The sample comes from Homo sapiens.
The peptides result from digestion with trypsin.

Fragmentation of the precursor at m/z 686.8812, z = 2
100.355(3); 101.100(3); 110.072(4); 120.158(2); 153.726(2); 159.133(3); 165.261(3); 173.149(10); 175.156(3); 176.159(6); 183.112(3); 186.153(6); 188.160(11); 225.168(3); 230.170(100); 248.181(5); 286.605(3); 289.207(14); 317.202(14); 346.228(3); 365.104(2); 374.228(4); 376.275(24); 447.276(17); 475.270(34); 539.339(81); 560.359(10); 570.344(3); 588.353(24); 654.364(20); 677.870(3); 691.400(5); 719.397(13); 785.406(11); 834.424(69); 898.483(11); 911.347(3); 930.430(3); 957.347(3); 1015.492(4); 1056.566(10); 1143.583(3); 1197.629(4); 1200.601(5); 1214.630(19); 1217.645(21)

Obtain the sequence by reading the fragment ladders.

The precursor ion at m/z 686.8812 carries charge 2+, so its neutral mass is 1371.748 Da.

y-ion ladder, read starting at the C-terminus, from H2O plus a proton (19.018):
y1 376.275: +357.257 = K(+229.16)
y2 539.339: +163.064 = Y
y3 654.364: +115.025 = D
y4 785.406: +131.042 = M
y5 898.483: +113.077 = L/I
y7 1056.566: +158.083 = a gap, perhaps A + S, or G + T
MH+ - last y ion: 316.19 = S with the terminal +229.16

The b ions, taken from the N-terminus, build up from a proton (1.007):
b1 317.202: +316.195 = S with the terminal +229.16
b2 374.228: +57.026 = G
b3 475.270: +101.042 = T
b4 588.353: +113.083 = L/I
b5 719.397: +131.044 = M
b6 834.424: +115.027 = D
(MH+ - H2O) less the final b ion: 520.32 = a gap, perhaps K(+229.16) + Y

The sequence assigned to this spectrum is (tmt)-SGTLMDYK(tmt), and its computed mass is 1371.747 Da. These steps cannot tell L from I.

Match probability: 99%
Peak labels:
| m/z | ion |
|---|---|
| 230.170 | whole tag |
| 539.339 | y2 |
| 834.424 | b6 |
| 475.270 | b3 |
| 588.353 | b4 |
| 376.275 | y1 |
| 654.364 | y3 |
| 447.276 | a3 |
| 289.207 | a1 |
| 317.202 | b1 |
| 719.397 | b5 |
| 785.406 | y4 |
| 898.483 | y5 |
| 560.359 | a4 |
| 1056.566 | y7 |
| 691.400 | a5 |
| 374.228 | b2 |
| 346.228 | a2 |
| 677.870 | precursor-H2O(2+) |
| 570.344 | b4-H2O |